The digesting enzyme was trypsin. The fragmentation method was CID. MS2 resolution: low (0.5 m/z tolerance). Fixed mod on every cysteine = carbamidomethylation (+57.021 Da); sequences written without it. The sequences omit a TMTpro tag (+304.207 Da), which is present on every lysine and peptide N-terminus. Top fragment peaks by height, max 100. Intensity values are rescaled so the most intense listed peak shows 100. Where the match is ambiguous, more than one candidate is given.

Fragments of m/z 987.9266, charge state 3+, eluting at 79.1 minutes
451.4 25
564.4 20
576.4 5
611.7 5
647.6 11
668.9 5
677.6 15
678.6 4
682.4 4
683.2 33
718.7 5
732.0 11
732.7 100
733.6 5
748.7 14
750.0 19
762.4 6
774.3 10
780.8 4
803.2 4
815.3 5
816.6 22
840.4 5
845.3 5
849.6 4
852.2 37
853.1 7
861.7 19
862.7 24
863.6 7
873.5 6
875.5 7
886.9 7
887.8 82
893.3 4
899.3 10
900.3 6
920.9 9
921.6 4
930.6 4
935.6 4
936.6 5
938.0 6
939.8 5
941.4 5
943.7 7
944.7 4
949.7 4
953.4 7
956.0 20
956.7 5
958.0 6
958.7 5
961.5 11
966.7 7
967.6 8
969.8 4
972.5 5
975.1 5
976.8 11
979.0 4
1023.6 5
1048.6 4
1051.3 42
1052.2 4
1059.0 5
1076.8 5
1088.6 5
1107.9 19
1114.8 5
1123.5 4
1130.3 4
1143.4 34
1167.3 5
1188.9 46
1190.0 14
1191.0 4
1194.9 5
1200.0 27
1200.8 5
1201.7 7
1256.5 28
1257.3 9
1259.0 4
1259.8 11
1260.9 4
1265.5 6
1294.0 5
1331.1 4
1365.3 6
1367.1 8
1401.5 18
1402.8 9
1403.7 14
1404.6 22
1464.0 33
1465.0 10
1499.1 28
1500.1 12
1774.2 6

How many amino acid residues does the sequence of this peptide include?
Residues: 20.

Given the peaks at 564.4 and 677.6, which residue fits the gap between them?
Subtraction gives 113.2, which matches the residue mass of leucine or isoleucine (L/I) (113.1).

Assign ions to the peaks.
451.4 y1; 564.4 y2; 677.6 y3; 748.7 y4; 861.7 y5; 976.8 y6; 1188.9 y8; 1259.8 y9; 1331.1 y10; 1499.1 y12; 750.0 y12++; 1294.0 b6; 647.6 b6++; 683.2 b7++; 1464.0 b8; 732.7 b8++; 816.6 b10++; 852.2 b11++; 1774.2 b12; 887.8 b12++; 1051.3 b15++; 1107.9 b16++; 1143.4 b17++; 1200.0 b18++; 1256.5 b19++; 958.7 y6-H2O; 678.6 y3 isotope; 1190.0 y8 isotope; 1260.9 y9 isotope; 1465.0 b8 isotope; 1500.1 y12 isotope

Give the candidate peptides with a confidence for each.
KREEAAAVPAAAPDDLALLK
Conf.: firm, 99%

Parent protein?
Protein LYRIC (MTDH, Q86UE4), residues 88 to 107.

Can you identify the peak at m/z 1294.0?
The m/z 1294.0 peak is b6, meaning the first 6 residues (KREEAA), charge 1+.